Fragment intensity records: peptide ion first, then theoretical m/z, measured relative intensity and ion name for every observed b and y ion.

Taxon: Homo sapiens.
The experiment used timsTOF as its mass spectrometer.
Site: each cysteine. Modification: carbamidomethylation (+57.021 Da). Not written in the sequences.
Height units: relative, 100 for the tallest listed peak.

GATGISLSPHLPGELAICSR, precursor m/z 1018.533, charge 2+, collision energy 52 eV
1002.5037   100 y9
606.3028   96 y5
921.4789   56 b10
487.2511   42 b6
1252.6467   37 y11
600.3351   18 b7

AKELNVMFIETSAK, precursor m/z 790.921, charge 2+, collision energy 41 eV
795.4247   100 y7
329.1819   76 b3
218.1499   70 y2
655.3774   65 b6
1046.5703   55 b9
1025.5336   39 y9
1139.5765   39 y10
442.2660   36 b4
1252.6606   36 y11
648.3563   34 y6
926.4652   32 y8
1381.7031   31 y12
556.3090   23 b5
535.2722   22 y5
786.4178   7 b7

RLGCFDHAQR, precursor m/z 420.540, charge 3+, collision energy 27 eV
443.7031   100 b7^2
374.2146   74 y3
487.2446   61 b4
387.1881   47 y6^2
479.2216   46 b8^2
303.1775   42 y2
495.7141   40 y8^2
256.1404   39 y4^2
749.3399   38 b6
511.2736   33 y4
626.3005   31 y5
886.3988   29 b7
634.3130   29 b5
327.2139   28 b3
773.3689   22 y6
175.1190   19 y1
990.4210   10 y8

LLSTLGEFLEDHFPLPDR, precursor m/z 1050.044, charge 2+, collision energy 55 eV
387.1987   100 y3
415.2551   92 b4
744.4039   79 y6
861.4716   79 b8
597.3355   77 y5
881.4628   67 y7
528.3392   59 b5
996.4897   52 y8
714.4033   47 b7
1125.5323   30 y9
585.3607   21 b6

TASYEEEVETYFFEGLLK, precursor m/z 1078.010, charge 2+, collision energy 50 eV
1117.5928   100 y9
430.3024   93 y4
706.4134   93 y6
552.2300   89 b5
909.3836   89 b8

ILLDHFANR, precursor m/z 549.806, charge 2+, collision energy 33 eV
644.3263   100 y5
759.3533   63 y6
872.4373   49 y7
360.1990   44 y3
985.5214   41 y8
507.2674   21 y4

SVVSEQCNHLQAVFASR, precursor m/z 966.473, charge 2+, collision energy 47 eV
778.4206   100 y7
262.1510   85 y2
1041.4418   75 b9
480.2565   68 y4
630.3093   56 b6
650.3621   56 y6
1028.5636   55 y9
286.1761   54 b3
1282.5845   48 b11
579.3250   14 y5
790.3400   12 b7
1353.6216   11 b12

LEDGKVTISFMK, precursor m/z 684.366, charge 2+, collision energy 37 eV
415.1823   100 b4
1010.5703   87 y9
825.4539   68 y7
512.2537   58 y4
726.3855   51 y6
543.2773   45 b5
243.1339   43 b2
278.1533   43 y2
642.3457   41 b6
425.2217   36 y3
625.3378   36 y5
1090.5779   28 b10
1125.5973   28 y10
1254.6399   12 y11

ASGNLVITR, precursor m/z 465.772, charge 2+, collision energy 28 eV
772.4676   100 y7
488.3191   91 y4
443.2249   60 b5
389.2507   51 y3
330.1408   40 b4
601.4032   28 y5
859.4996   26 y8
276.1666   23 y2
756.4250   23 b8
715.4461   20 y6

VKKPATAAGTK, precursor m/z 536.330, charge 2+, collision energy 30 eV
716.3937   100 y8
619.3409   55 y7
824.4988   33 b9
447.2562   26 y5
548.3038   24 y6
524.3555   23 b5
972.5837   16 y10
844.4887   14 y9

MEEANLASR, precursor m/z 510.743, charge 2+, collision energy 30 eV
631.3522   100 y6
261.0904   50 b2
262.1510   48 y2
390.1329   41 b3
760.3948   39 y7
333.1881   39 y3
560.3151   30 y5
889.4374   24 y8
446.2722   19 y4
575.2130   14 b5